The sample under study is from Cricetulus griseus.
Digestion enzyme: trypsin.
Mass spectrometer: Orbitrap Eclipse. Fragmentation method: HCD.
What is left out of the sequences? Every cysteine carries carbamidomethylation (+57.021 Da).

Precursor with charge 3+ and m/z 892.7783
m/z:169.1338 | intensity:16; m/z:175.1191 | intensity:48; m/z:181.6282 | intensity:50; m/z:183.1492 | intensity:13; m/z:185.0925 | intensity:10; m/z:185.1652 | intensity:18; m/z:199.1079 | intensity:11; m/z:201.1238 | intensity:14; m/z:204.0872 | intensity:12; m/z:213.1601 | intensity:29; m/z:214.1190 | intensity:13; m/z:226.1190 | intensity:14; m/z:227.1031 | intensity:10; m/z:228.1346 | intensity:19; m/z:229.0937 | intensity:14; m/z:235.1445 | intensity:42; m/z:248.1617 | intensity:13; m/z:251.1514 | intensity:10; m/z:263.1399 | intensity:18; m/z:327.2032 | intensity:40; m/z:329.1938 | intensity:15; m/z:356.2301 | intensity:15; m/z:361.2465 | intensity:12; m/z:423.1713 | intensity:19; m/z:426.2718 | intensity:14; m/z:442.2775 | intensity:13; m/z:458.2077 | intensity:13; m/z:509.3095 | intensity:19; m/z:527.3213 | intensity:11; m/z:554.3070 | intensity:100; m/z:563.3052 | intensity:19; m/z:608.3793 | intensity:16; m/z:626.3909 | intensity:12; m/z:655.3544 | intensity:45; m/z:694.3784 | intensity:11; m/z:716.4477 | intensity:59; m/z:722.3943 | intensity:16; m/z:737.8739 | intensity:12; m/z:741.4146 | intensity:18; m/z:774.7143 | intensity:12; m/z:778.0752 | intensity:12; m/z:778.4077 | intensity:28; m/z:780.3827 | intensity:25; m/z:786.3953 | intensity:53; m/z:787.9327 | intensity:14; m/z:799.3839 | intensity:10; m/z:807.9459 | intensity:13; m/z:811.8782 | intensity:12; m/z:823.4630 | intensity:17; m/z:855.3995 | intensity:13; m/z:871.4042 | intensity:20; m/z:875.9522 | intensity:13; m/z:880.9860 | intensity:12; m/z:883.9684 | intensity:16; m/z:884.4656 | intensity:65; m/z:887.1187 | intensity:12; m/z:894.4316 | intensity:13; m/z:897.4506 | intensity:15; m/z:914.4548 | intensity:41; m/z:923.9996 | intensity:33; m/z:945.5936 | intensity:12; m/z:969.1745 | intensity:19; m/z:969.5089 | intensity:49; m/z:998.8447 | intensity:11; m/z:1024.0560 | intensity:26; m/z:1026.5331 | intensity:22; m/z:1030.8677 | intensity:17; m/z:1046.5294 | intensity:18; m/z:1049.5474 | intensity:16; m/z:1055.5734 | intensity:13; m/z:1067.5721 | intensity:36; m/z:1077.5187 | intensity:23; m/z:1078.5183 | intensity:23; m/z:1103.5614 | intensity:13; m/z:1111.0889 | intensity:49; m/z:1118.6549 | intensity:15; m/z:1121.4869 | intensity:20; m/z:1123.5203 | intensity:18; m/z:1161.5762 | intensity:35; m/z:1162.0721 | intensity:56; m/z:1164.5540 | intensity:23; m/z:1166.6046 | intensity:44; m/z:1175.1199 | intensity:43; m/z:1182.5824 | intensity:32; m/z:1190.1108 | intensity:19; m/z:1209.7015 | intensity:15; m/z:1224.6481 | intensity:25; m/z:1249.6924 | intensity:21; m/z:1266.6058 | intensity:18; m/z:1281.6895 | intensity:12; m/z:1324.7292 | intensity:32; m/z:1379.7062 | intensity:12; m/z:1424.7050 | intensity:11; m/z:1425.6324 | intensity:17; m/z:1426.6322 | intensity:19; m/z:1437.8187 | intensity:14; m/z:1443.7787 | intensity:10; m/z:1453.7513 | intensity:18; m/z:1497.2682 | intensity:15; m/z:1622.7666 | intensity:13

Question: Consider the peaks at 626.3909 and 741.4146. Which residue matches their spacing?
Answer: The interval measures 115.0237 and matches aspartate (D), residue mass 115.0269.

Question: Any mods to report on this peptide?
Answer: None to report.

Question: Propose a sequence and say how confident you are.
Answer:
#1 VLNVTVDVQSPVCTSYQMTPQGPR (99%)

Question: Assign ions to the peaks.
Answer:
175.1191	y(1)
185.1652	a(2)
213.1601	b(2)
327.2032	b(3)
329.1938	y(3)
423.1713	int YQM
426.2718	b(4)
458.2077	int PVCT
509.3095	b(5)-H2O
527.3213	b(5)
554.3070	y(5)
608.3793	b(6)-H2O
626.3909	b(6)
655.3544	y(6)
741.4146	b(7)
786.3953	y(7)
823.4630	b(8)-NH3
914.4548	y(8)
1055.5734	b(10)
1077.5187	y(9)
1078.5183	y(9) 13C
1164.5540	y(10)
1425.6324	y(12)
1426.6322	y(12) 13C